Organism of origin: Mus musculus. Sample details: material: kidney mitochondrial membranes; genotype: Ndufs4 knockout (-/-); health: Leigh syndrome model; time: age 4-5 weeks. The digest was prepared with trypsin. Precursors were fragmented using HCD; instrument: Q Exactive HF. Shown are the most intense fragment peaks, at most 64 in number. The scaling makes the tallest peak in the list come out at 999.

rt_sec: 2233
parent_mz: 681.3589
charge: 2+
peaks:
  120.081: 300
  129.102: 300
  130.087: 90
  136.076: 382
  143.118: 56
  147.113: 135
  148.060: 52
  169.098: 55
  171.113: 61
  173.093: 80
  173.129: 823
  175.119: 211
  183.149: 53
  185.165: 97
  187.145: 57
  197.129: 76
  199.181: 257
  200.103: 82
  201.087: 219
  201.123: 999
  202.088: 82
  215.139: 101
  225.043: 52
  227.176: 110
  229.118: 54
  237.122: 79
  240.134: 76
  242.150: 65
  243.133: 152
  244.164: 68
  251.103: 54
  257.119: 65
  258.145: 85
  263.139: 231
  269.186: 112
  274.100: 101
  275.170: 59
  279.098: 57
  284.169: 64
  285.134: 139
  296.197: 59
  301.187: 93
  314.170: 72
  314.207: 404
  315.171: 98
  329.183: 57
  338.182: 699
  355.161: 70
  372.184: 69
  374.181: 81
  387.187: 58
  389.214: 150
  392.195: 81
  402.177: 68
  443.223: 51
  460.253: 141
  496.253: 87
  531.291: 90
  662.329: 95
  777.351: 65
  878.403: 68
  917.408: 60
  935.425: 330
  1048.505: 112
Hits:
- SLLLGTDMAANQK: 0.99
Modified residues: none | Formula: C57H100N16O20S | Precursor error: +0.9 ppm | Share of listed intensity explained: 51% | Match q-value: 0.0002 | Protein: Pyridine nucleotide-disulfide oxidoreductase domain-containing protein 2 (Pyroxd2, Q3U4I7) | Protein positions: 134-146
Fragment annotation: 201.123 [b2] | 173.129 [a2] | 314.207 [b3] | 935.425 [y9] | 129.102 [y1-H2O] | 199.181 [LL-CO internal] | 389.214 [y3] | 460.253 [y4] | 147.113 [y1] | 1048.505 [y10] | 227.176 [LL internal] | 662.329 [y6] | 130.087 [y1-NH3] | 531.291 [y5] | 258.145 [y2-NH3] | 372.184 [y3-NH3] | 878.403 [y8] | 777.351 [y7] | 171.113 [LG internal] | 917.408 [y9-H2O] | 296.197 [b3-H2O] | 275.170 [y2] | 387.187 [LGTD internal] | 143.118 [LG-CO internal] | 443.223 [y4-NH3]